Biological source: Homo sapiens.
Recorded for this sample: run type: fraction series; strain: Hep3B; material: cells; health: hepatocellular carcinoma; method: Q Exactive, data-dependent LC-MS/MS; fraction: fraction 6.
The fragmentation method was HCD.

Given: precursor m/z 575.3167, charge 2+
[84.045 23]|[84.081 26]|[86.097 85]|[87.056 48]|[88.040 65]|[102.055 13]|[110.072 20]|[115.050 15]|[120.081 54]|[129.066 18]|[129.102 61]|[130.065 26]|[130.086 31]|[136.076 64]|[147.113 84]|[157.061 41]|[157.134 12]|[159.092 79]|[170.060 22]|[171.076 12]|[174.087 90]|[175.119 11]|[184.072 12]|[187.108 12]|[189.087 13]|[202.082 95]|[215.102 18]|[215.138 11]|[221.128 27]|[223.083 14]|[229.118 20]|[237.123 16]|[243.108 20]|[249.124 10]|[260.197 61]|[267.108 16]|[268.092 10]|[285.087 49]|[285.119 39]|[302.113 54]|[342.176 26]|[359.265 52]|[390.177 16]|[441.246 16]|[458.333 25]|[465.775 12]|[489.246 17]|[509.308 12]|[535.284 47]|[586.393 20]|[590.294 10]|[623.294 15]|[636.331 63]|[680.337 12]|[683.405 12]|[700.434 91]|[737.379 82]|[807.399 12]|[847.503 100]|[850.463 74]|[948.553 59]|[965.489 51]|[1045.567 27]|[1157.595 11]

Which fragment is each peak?
84.045: immonium Q-NH3
84.081: immonium K-NH3
86.097: immonium L/I
87.056: a(1)
120.081: immonium F
129.102: y(1)-H2O
130.086: y(1)-NH3
147.113: y(1)
171.076: int(ST-H2O)
174.087: a(2)
184.072: b(2)-H2O
189.087: int(ST)
202.082: b(2)
221.128: int(TF-CO)
243.108: int(NQ)
249.124: int(TF)
260.197: y(2)
285.119: b(3)-H2O
342.176: int(NQV)
359.265: y(3)
390.177: int(FNQ)
441.246: int(NQVV)
458.333: y(4)
465.775: y(8)-H2O^2
489.246: int(FNQV)
586.393: y(5)
683.405: y(6)-NH3
700.434: y(6)
847.503: y(7)
948.553: y(8)

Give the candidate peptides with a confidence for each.
NSTFNQVVLK, probability 0.99
Likely also present: WDLTTGTTTR [z=2] - y(1) 175.119, b(2) 302.113, y(5) 535.284, y(6) 636.331, y(7) 737.379, y(8) 850.463, y(9) 965.489